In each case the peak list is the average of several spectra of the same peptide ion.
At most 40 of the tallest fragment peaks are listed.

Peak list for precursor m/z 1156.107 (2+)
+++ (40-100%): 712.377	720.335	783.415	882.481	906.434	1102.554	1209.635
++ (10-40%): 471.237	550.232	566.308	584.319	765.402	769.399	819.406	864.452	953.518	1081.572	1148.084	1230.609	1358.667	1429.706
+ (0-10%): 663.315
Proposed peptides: {"EDLLLQAVAQQPVSVGIC[Carbamidomethyl]GSAR": "99%"}
PTMs: carbamidomethylation on C18
Explained intensity: 93%
Bonds covered: 13 of 21
Annotated peaks:
* 471.237 = b4
* 550.232 = y5
* 566.308 = b5-H2O
* 584.319 = b5
* 663.315 = y6
* 712.377 = b6
* 720.335 = y7
* 765.402 = b7-H2O
* 783.415 = b7
* 819.406 = y8
* 882.481 = b8
* 906.434 = y9
* 953.518 = b9
* 1081.572 = b10
* 1102.554 = y11
* 1209.635 = b11
* 1230.609 = y12
* 1358.667 = y13
* 1429.706 = y14

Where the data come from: Taxonomy: Zea mays. Acquired with CID fragmentation.